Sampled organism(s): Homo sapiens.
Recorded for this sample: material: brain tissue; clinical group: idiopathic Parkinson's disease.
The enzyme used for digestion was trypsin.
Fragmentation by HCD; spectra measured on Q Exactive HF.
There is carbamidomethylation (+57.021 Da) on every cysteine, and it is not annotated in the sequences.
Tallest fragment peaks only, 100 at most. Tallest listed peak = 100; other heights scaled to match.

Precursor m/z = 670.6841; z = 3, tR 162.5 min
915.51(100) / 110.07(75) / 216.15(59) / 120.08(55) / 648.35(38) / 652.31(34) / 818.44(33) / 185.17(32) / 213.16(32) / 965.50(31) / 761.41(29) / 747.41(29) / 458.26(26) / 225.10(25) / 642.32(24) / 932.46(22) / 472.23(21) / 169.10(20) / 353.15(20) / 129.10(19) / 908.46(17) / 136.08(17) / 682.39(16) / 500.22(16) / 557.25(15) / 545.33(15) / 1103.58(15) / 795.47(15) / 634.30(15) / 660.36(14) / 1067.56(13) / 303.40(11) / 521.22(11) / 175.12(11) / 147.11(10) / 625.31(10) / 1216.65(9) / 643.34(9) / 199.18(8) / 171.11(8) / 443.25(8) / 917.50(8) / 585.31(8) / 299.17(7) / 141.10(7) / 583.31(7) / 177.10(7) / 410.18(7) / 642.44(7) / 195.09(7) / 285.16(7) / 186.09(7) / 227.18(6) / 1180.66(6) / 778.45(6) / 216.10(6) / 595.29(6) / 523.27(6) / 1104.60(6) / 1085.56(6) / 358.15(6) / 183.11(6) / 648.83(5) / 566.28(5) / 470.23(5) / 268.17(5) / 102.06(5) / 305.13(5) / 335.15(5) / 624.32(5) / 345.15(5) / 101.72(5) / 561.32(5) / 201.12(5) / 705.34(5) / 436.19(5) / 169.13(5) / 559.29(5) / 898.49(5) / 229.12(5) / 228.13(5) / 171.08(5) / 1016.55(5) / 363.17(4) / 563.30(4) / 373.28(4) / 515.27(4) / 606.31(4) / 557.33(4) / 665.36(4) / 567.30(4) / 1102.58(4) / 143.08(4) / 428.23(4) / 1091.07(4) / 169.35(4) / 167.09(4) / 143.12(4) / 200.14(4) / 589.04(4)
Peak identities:
110.07,H immonium
120.08,F immonium
818.44,y15-NH3++
965.50,y9
761.41,y7
932.46,b8
129.10,y1-H2O
908.46,y8
136.08,Y immonium
545.33,y5
634.30,b5
660.36,y6
521.22,b4
147.11,y1
625.31,b11++
643.34,y6-NH3
299.17,internal IAN
285.16,internal NLG
523.27,b9++
1085.56,b10-NH3
358.15,b3
373.28,y3
606.31,a5
1102.58,b10
Leading candidate: GYHYIIANLGFTDGDLLK
Probability correct: 99%
Mods: none
Formula: C94H140N22O27
Monoisotopic mass: 2009.0258 Da
Matched intensity: 33%
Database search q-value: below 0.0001
Precursor neutral mass: 2009.030 Da
Order not shown by the fragments: G1-H3, I6-N8, G14-D15